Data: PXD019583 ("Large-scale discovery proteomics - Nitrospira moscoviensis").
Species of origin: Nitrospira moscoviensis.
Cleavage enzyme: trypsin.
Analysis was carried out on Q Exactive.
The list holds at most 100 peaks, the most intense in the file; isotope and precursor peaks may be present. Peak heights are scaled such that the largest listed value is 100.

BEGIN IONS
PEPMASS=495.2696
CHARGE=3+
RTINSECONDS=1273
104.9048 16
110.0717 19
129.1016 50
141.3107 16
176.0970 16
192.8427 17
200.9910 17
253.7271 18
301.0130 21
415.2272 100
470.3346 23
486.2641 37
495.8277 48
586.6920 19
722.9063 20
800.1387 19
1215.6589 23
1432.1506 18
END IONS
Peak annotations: 415.2272 -> y(4); 486.2641 -> y(5) +A; 129.1016 -> y(1)-18; 110.0717 -> immonium H
Candidate: KHYVTAANLAPGNK (0.60); something else (0.40)
Precursor neutral mass: 1482.787 Da